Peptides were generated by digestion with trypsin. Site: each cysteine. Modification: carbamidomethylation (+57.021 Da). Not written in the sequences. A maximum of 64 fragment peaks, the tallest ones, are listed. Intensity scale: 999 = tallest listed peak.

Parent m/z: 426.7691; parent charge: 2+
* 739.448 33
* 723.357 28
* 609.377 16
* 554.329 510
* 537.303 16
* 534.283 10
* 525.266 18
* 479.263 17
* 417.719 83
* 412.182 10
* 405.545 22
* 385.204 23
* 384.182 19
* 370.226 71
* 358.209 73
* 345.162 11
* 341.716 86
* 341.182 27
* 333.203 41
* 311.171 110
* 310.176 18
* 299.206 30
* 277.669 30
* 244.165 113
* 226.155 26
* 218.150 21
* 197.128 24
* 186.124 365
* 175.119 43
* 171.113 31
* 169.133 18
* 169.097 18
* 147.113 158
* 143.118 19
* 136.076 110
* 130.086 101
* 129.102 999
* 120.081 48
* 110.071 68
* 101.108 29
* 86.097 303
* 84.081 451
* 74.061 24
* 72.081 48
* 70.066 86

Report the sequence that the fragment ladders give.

The precursor appears at m/z 426.7691 with charge 2+; its neutral mass is 851.524 Da.

From a start of water plus a proton (19.018), the y ions read from the C-terminal end:
y1 147.113: +128.095 = K
y2 244.165: +97.052 = P
y3 358.209: +114.044 = N
y5 554.329: +196.120 = a gap that may be P + V (this step gives no order)
y7 739.448: +185.119 = a gap that may be G + K (this step gives no order)
Beyond the last y ion, up to the whole peptide (MH+): 113.08 = L/I

b series, read from the N-terminus, beginning at a proton (1.007):
b2 171.113: +170.106 = a gap that may be A + V, or G + L/I (this step gives no order)
b3 299.206: +128.093 = K
b? 609.377: +310.171 = a gap (residues unknown)
Last b -> MH+ - H2O (whole peptide): 225.14 = a gap that may be K + P (this step gives no order)

The complement of y 739.448 lies 57.02 from b 171.113: G

Putting the steps together: LGK<196.120>NPK. This is not a full sequence. Read L as L or I.

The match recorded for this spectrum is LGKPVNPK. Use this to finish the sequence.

Gap 196.120 -> PV (196.121)
Whole peptide: calculated 851.523 Da, measured 851.524.

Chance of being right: 0.99
Ion assignments:
70.066: imm P
72.081: imm V
84.081: imm K-NH3
86.097: imm L/I
101.108: imm K
129.102: y1-H2O
130.086: y1-NH3
143.118: a2
147.113: y1
169.133: int PV-CO
171.113: b2
186.124: int GK
197.128: int PV
226.155: y2-H2O
244.165: y2
277.669: y5²⁺
299.206: b3
311.171: int PVN
333.203: y6-NH3²⁺
341.182: y3-NH3
341.716: y6²⁺
358.209: y3
370.226: y7²⁺
537.303: y5-NH3
554.329: y5
609.377: b6
739.448: y7